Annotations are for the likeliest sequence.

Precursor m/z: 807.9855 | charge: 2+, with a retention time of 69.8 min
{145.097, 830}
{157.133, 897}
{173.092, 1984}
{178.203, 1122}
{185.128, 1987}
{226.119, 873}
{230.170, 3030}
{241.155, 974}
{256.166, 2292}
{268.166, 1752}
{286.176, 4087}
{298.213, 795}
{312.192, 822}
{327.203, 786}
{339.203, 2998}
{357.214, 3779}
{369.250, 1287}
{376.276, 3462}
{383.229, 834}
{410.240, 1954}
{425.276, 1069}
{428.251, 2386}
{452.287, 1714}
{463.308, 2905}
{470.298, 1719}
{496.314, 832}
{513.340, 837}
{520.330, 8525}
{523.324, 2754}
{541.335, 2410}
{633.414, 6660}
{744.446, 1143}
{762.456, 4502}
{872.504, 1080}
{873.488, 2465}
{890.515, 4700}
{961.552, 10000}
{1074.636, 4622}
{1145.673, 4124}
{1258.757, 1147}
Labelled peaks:
y1 +K(+229.16): 376.276
y2 +S: 463.308
y3 +G: 520.330
y4 +L: 633.414
y5 +E: 762.456
y6 +Q: 890.515
y7 +A: 961.552
y8 +I: 1074.636
y9 +A: 1145.673
y10 +L: 1258.757
b2 +TA: 173.092
b3 +L: 286.176
b4 +A: 357.214
b5 +L: 470.298
b6 +A: 541.335
y5-H2O: 744.446
y6-H2O: 872.504
y6-NH3: 873.488
b3-H2O: 268.166
b4-H2O: 339.203
b5-H2O: 452.287
b6-H2O: 523.324
a2: 145.097
a6: 513.340
AL-CO internal: 157.133
AL internal: 185.128
ALA internal: 256.166
LAL internal: 298.213
ALAL internal: 369.250
intact tag: 230.170
Rank 1: TALALAIAQELGSK(+229.16) [99%]
Mods: a TMT 6/10/11-plex tag on K14
Theoretical neutral mass: 1613.9555 Da
Error: +0.6 ppm
Share of listed intensity explained: 89%
Bond coverage: 12 of 13
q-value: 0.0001
From protein: RuvB-like 1 (Ruvbl1, P60122)
Taxon: Mus musculus
Measured neutral mass: 1613.956 Da

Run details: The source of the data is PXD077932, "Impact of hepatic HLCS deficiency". Species of origin: Mus musculus. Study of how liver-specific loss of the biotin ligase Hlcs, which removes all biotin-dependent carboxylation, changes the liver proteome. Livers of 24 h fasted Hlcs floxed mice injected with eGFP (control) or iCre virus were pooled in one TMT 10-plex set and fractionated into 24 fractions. Conditions of this sample: run type: fraction series; material: liver; genotype: Hlcs floxed; time: 24 h fasted; tmt mix: eGFP-injected control and iCre-injected Hlcs liver knockout; fraction: 7. Protein cleavage by trypsin. Mass spectrometer: Orbitrap Fusion Lumos. Fragmentation method: HCD.